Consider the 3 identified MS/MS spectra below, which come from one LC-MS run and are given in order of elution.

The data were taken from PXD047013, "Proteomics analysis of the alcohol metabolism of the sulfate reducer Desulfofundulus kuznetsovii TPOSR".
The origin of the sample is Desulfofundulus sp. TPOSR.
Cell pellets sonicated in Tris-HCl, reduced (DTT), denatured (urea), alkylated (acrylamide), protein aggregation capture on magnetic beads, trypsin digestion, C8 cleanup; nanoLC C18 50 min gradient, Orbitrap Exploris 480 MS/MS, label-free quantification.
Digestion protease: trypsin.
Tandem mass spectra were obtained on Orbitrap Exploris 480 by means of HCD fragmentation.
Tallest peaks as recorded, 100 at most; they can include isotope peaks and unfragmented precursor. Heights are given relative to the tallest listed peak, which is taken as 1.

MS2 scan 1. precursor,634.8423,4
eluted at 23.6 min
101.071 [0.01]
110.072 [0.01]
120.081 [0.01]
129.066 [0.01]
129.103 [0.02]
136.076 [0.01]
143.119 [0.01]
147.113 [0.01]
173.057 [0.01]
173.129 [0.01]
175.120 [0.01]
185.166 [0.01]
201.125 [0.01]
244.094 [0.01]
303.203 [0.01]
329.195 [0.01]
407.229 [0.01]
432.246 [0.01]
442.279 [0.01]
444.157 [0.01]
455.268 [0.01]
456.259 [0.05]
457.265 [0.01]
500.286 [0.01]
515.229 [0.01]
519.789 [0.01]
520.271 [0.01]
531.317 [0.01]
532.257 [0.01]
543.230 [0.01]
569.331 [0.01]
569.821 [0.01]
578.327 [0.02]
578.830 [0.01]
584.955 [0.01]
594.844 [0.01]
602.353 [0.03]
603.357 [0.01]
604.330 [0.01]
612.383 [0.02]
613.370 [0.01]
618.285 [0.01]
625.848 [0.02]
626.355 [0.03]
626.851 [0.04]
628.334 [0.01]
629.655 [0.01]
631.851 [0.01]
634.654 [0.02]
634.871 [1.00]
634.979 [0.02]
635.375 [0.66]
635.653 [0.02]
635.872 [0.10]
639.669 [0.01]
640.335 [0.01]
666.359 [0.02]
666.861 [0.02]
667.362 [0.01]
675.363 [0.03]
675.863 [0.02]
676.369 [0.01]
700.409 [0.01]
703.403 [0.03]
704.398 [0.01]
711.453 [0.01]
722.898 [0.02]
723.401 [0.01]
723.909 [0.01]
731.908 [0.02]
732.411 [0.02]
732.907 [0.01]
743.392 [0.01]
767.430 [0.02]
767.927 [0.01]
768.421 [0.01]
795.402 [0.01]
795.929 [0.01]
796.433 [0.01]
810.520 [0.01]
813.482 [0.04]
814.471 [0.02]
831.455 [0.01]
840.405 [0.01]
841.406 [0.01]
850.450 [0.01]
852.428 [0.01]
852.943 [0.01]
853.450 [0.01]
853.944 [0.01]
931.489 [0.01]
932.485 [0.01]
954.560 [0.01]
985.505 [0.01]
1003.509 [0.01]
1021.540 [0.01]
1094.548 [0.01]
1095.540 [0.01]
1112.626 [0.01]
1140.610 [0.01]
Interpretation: SNGKLIIEVHGGGSLAGDQTAVEGVK - confident
Intensity explained: 16%; Source protein: DctP family TRAP transporter solute-binding subunit (GFC01_00345, A0A6N7IM54)
What each peak is: 101.071: imm Q; 110.072: imm H; 129.103: y1-H2O; 147.113: y1; 244.094: internal AGD; 303.203: y3; 407.229: y8-H2O++; 432.246: y4; 500.286: b5; 531.317: y5; 602.353: y6; 603.357: y6 13C; 613.370: b6; 631.851: b13++; 666.359: b14-H2O++; 666.861: b14-H2O++ 13C; 667.362: b14-H2O++ 13C2; 675.363: b14++; 675.863: b14++ 13C; 676.369: b14++ 13C2; 703.403: y7; 722.898: b15-H2O++; 723.401: b15-H2O++ 13C; 731.908: b15++; 732.411: b15++ 13C; 732.907: b15++ 13C2; 767.430: b16++; 767.927: b16++ 13C; 795.929: b17++; 796.433: b17++ 13C; 831.455: y8; 853.450: b18++; 853.944: b18++ 13C; 954.560: b9; 985.505: y10-H2O; 1003.509: y10

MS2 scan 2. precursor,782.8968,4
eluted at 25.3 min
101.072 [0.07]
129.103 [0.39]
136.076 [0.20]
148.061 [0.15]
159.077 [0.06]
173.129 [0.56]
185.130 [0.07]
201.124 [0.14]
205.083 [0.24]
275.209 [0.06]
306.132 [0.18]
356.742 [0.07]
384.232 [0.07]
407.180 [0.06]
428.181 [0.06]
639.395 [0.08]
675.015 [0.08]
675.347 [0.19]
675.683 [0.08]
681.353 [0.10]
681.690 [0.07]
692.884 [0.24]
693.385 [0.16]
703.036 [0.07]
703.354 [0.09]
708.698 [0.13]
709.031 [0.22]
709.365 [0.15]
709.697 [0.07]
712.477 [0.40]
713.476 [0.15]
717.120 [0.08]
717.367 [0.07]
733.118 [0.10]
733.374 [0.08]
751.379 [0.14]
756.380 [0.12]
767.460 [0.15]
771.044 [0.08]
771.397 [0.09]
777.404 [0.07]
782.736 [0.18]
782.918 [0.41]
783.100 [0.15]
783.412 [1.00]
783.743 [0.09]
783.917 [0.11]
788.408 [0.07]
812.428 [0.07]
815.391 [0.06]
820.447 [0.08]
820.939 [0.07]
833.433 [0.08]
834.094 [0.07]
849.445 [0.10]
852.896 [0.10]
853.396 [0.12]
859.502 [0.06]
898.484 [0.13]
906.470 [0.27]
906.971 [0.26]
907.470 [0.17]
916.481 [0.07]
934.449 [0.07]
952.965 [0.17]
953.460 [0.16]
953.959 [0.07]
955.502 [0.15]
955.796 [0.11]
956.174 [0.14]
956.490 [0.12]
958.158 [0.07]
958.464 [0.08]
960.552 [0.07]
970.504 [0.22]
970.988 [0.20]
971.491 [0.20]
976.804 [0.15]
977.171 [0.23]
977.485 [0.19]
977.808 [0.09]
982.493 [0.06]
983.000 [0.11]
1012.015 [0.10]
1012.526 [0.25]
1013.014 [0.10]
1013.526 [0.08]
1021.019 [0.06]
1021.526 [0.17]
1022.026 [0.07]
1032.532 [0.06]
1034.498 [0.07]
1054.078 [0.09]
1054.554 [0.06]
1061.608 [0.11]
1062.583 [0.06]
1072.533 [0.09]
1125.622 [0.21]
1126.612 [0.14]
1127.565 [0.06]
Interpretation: SLGPFEPHRLHLDEM(+15.99)EYTTM(+15.99)PQVLKK - probable
Intensity explained: 27%; Source protein: Fructose-1,6-bisphosphate aldolase/phosphatase (fbp, A0A1M6EZI1)
What each peak is: 101.072: imm Q; 129.103: y1-H2O; 136.076: imm Y; 173.129: a2; 201.124: b2; 275.209: y2; 356.742: y6++; 692.884: b12++; 693.385: b12++ 13C; 703.354: y17+++; 712.477: y6; 713.476: y6 13C; 815.391: y13++; 833.433: y20+++; 859.502: y7; 952.965: b16++; 953.460: b16++ 13C; 953.959: b16++ 13C2; 960.552: y8; 976.804: y24+++; 1021.526: b9; 1034.498: b17++; 1061.608: y9

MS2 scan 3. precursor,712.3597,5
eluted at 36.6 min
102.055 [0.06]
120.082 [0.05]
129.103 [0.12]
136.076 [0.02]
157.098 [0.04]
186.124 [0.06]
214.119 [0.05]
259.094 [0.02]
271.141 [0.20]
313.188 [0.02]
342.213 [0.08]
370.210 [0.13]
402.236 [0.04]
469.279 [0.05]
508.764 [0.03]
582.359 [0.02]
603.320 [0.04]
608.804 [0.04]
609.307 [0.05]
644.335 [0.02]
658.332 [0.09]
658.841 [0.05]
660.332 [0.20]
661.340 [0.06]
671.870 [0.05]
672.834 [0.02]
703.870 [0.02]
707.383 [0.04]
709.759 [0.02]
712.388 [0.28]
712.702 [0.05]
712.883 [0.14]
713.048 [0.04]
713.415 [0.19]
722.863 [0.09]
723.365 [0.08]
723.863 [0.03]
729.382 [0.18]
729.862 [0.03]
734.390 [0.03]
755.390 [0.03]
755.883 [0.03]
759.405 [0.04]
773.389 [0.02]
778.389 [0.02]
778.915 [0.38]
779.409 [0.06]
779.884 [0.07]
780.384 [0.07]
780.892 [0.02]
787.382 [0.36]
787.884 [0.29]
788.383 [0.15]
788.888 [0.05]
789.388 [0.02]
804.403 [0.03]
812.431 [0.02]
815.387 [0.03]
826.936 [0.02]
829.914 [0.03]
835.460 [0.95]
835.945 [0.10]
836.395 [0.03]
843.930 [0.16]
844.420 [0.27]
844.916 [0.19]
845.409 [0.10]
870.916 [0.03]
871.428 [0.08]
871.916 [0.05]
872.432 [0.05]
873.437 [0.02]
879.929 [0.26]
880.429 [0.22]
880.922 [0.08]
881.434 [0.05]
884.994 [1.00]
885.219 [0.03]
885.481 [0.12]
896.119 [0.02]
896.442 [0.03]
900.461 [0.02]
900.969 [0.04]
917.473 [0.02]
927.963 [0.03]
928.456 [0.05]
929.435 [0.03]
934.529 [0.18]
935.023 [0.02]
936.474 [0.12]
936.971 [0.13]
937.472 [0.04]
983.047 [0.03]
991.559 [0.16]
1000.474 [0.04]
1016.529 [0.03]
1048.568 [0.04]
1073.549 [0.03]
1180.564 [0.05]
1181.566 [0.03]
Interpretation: IREAKGDLM(+15.99)DAVEEILAETNRENANVGNSPSAK - probable
Intensity explained: 39%; Source protein: Ribonucleoside-triphosphate reductase class III catalytic subunit (SAMN02745219_00654, A0A1M6CET6)
What each peak is: 102.055: imm E; 129.103: y1-H2O; 271.141: internal NVG; 402.236: y4; 603.320: y6; 608.804: b11++; 609.307: b11++ 13C; 658.332: b12++; 660.332: y7; 661.340: y7 13C; 722.863: b13++; 723.365: b13++ 13C; 723.863: b13++ 13C2; 759.405: y8; 778.389: b14-H2O++; 779.884: y15++; 780.384: y15++ 13C; 780.892: y15++ 13C2; 787.382: b14++; 787.884: b14++ 13C; 788.383: b14++ 13C2; 788.888: b14++ 13C3; 843.930: b15++; 844.420: y16++; 844.916: y16++ 13C; 870.916: y17-H2O++; 871.428: y17-NH3++; 879.929: y17++; 880.429: y17++ 13C; 900.461: b16++; 900.969: b16++ 13C; 927.963: y18-NH3++; 936.474: y18++; 936.971: y18++ 13C; 937.472: y18++ 13C2